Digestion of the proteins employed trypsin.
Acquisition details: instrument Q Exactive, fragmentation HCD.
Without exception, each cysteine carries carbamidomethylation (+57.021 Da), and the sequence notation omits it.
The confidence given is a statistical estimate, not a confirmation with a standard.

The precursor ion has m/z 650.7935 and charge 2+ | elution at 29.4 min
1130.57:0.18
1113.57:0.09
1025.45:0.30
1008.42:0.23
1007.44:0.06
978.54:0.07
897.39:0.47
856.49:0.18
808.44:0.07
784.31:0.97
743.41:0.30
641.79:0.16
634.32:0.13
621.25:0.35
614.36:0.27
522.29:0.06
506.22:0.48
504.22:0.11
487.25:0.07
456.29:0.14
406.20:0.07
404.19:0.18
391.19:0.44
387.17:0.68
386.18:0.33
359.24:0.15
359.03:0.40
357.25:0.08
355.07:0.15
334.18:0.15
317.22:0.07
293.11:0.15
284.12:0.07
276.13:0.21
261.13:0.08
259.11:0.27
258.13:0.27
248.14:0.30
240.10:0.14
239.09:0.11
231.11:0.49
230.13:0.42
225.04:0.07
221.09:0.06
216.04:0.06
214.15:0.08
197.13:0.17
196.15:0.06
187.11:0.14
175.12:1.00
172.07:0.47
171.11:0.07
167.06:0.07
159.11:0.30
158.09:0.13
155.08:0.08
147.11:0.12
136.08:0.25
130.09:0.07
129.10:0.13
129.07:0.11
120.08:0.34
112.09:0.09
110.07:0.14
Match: QFQIYDDTDR, probability 0.99
Mods: none
Error: -0.5 ppm
Cleavages seen: 7 of 9
Precursor neutral mass: 1299.572 Da
Ion assignments: y1 at 175.12, y3 at 391.19, y4 at 506.22, y5 at 621.25, y6 at 784.31, y7 at 897.39, y8 at 1025.45, b2 at 276.13, b3 at 404.19, y1-NH3 at 158.09, y8-H2O at 1007.44, y8-NH3 at 1008.42, y8-H2O²⁺ at 504.22, b2-NH3 at 259.11, b3-H2O at 386.18, b3-NH3 at 387.17, a2 at 248.14, parent-H2O²⁺ at 641.79, Imm-R-NH3 at 112.09, Imm-F at 120.08, Imm-Y at 136.08